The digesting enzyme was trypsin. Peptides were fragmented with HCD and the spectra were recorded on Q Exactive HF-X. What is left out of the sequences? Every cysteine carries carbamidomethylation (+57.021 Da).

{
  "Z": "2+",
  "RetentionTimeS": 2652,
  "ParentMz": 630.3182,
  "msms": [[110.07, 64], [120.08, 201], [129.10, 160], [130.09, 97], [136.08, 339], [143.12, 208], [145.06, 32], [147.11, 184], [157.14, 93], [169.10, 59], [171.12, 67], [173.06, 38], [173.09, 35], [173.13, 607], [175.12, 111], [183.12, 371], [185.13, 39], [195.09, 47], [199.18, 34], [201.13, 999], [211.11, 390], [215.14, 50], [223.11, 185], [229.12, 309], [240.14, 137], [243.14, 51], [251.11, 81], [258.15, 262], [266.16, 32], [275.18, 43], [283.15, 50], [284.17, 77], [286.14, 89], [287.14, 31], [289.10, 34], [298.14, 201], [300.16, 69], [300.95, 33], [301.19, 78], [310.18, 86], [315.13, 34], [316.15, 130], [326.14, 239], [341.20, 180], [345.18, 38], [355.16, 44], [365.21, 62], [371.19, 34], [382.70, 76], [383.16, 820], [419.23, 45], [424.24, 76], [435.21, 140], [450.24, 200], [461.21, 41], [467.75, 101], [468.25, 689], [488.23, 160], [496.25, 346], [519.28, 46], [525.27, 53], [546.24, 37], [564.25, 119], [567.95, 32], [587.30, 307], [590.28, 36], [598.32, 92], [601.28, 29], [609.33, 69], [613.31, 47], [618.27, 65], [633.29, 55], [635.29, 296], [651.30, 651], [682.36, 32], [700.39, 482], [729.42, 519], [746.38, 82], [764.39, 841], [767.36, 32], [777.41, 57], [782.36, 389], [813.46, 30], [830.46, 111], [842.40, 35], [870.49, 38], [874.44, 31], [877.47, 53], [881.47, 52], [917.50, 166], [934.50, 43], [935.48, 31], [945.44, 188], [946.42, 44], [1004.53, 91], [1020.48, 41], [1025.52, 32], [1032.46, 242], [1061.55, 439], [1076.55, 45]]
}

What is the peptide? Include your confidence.
[Gln->pyro-Glu]-QVDGIIYM[Oxidation]GHK (confidence 99%)

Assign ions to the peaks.
y6 = 764.39 | b4 = 383.16 | a5 = 468.25 | y5 = 651.30 | y6-CH4SO = 700.39 | b2 = 211.11 | a2 = 183.12 | b5 = 496.25 | Y immonium = 136.08 | y5-CH4SO = 587.30 | b3 = 326.14 | a3 = 298.14 | y1 = 147.11 | y3 = 341.20 | y4 = 488.23 | y1-H2O = 129.10 | y8(2+) = 467.75 | y1-NH3 = 130.09 | p-CH4SO(2+) = 598.32 | DGI internal = 286.14 | y2 = 284.17 | y6(2+) = 382.70 | b6 = 609.33 | H immonium = 110.07 | y7 = 877.47 | y9(2+) = 525.27 | a4 = 355.16 | y8 = 934.50
Probable second peptide in the scan: DLSYFAECQK, 2+, precursor 630.79. Ions: b2 = 229.12 | y2 = 275.18 | b3 = 316.15 | y3 = 435.21 | y4 = 564.25 | y5 = 635.29 | y6 = 782.36 | y8 = 1032.46